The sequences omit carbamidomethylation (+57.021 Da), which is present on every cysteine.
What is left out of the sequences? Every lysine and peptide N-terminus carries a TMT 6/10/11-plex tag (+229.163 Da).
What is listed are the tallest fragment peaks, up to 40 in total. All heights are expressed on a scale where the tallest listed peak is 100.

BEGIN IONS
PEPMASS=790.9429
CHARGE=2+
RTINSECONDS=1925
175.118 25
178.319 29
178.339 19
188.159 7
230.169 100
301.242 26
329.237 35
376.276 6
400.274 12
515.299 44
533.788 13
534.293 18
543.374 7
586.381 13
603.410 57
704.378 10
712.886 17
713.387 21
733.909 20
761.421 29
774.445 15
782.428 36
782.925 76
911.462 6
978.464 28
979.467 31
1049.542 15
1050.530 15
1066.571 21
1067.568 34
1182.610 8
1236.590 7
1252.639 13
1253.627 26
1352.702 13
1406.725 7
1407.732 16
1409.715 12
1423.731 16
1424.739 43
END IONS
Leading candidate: VADNSFDAKR, 0.99
Modified residues: only the fixed ones
Elemental formula: C63[13C]8H115N17[15N]2O21
Monoisotopic mass: 1579.8724 Da
Protein's organism: Homo sapiens
Measured neutral mass: 1579.871 Da
Order taken from the database: N4-D7, A8-K9
Peak identities: y1 (175.118), y3 (603.410), y7 (1066.571), y7²⁺ (533.788), y9 (1252.639), b1 (329.237), b2 (400.274), b3 (515.299), b7 (978.464), y3-NH3 (586.381), y7-NH3 (1049.542), a1 (301.242), precursor-NH3²⁺ (782.428), intact tag (230.169), b7+i (979.467)

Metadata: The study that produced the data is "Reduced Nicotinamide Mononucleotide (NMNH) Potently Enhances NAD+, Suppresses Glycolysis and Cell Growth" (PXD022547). Organism(s): Homo sapiens. Conditions of this sample: material: cultured cells. Digested with trypsin. These are HCD spectra acquired on Orbitrap Fusion Lumos.